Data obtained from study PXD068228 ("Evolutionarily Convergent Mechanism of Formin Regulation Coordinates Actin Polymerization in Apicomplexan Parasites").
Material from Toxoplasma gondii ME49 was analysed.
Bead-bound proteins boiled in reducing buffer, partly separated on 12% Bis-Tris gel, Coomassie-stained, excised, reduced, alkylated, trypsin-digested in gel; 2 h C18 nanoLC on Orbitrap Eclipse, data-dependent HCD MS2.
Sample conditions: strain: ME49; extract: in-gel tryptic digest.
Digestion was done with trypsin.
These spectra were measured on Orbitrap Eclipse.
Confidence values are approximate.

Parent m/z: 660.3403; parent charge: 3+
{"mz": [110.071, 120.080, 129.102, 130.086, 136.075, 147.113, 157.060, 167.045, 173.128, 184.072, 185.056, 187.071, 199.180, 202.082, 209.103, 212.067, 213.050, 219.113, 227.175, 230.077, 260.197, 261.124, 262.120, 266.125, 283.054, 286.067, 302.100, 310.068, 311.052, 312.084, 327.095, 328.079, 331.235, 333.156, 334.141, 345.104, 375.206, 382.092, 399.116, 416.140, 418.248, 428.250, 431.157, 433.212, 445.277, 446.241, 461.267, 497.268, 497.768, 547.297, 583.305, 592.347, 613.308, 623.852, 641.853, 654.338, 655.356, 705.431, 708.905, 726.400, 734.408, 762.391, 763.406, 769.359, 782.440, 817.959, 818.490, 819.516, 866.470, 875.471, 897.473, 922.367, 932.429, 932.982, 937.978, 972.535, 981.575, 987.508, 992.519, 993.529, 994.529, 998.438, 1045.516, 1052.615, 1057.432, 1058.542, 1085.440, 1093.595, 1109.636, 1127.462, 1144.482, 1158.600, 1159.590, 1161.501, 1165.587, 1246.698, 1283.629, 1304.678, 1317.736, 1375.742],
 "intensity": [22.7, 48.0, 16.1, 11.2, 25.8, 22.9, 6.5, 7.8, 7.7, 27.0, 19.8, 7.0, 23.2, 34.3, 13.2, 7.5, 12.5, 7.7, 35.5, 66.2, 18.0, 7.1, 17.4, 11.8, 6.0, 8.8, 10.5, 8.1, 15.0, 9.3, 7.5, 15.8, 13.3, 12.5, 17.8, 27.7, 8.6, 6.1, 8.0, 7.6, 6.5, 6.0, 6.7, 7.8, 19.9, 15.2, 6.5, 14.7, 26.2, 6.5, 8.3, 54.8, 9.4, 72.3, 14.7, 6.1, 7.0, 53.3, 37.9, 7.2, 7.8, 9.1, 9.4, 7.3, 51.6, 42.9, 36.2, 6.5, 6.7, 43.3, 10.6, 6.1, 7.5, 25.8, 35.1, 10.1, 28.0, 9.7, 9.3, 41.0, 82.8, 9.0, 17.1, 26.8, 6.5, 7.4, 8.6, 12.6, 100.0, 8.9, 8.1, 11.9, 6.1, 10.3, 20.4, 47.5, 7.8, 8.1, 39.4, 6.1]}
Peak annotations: 147.113: y(1) +K | 260.197: y(2) +I | 331.235: y(3) +A | 445.277: y(4) +N | 592.347: y(5) +F | 705.431: y(6) +L | 981.575: y(8) +YL | 1052.615: y(9) +A | 1109.636: y(10) +G | 1246.698: y(11) +H | 623.852: y(11)²⁺ | 1317.736: y(12) +A | 708.905: y(13)²⁺ +V | 782.440: y(14)²⁺ +F | 817.959: y(15)²⁺ +A | 875.471: y(16)²⁺ +D | 932.982: y(17)²⁺ +D | 230.077: b(2) +ND | 345.104: b(3) +D | 416.140: b(4) +A | 998.438: b(10) | 1161.501: b(11) +Y | 129.102: y(1)-H2O | 130.086: y(1)-NH3 | 428.250: y(4)-NH3 | 866.470: y(16)-H2O²⁺ | 212.067: b(2)-H2O | 213.050: b(2)-NH3 | 327.095: b(3)-H2O | 328.079: b(3)-NH3 | 399.116: b(4)-NH3 | 1144.482: b(11)-NH3 | 202.082: a(2) | 654.338: parent-H2O³⁺ | 187.071: internal DA | 199.180: internal LL-CO | 209.103: internal AH | 219.113: internal AF | 227.175: internal LL | 262.120: internal FN | 266.125: internal AHG | 302.100: internal DDA | 333.156: internal FNA | 334.141: internal DAF | 375.206: internal LFN | 433.212: internal DAFV | 446.241: internal LFNA | 110.071: H immonium | 120.080: F immonium | 136.075: Y immonium
Assignment: NDDAFVAHGAYLLFNAIK
Confidence: 0.99
Molecular formula: C92H135N23O26
Calculated monoisotopic mass: 1977.9949 Da
Backbone bonds with an ion: 17 of 17
Taxon: Toxoplasma gondii
Measured neutral mass: 1977.999 Da